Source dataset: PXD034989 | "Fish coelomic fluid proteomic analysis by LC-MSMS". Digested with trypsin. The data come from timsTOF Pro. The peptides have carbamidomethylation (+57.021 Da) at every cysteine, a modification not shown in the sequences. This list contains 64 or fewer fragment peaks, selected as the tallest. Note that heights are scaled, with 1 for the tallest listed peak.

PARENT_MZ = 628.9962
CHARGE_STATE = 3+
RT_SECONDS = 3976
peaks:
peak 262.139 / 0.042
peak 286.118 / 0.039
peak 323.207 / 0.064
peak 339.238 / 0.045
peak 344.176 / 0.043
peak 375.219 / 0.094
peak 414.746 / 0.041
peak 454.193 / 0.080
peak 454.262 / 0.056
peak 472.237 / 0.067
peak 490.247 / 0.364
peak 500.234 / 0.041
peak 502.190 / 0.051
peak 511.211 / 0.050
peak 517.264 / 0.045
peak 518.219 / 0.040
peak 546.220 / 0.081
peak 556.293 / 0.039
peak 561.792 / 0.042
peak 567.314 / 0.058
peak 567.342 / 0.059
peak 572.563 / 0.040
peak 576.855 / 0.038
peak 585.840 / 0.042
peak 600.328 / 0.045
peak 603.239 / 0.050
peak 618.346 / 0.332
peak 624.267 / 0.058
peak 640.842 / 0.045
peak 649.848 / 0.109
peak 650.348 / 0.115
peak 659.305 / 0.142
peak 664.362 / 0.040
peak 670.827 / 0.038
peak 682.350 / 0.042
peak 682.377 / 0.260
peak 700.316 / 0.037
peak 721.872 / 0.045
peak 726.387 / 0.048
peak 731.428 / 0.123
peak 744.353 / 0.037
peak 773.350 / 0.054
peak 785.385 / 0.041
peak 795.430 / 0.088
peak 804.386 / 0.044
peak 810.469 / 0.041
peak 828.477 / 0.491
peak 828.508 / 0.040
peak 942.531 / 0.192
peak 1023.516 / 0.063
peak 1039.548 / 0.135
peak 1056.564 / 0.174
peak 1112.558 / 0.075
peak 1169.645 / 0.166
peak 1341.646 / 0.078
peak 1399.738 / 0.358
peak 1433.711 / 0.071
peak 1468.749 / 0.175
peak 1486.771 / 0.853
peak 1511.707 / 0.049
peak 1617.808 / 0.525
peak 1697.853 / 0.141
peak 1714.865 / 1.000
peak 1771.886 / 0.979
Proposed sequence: LGPMSTELNNPLKDIDK
Posterior probability: 99%
Modified residues: none
Chemical formula: C81H137N21O28S
Calculated monoisotopic mass: 1883.9663 Da
Cleavages seen: 15 of 16
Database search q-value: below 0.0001
Precursor neutral mass: 1883.967 Da
Fragment matches: 262.14: y2, 375.22: y3, 490.25: y4, 618.35: y5, 731.43: y6, 828.48: y7, 414.75: y7++, 942.53: y8, 1056.56: y9, 1169.65: y10, 649.85: y11++, 1399.74: y12, 1486.77: y13, 1617.81: y14, 1714.87: y15, 1771.89: y16, 472.24: y4-H2O, 600.33: y5-H2O, 810.47: y7-H2O, 1039.55: y9-NH3, 640.84: y11-H2O++, 1468.75: y13-H2O, 1697.85: y15-NH3, 339.24: int. PLK, 454.26: int. PLKD, 546.22: int. PMSTE, 659.31: int. PMSTEL, 682.38: int. PLKDID, 650.35: y11++ 13C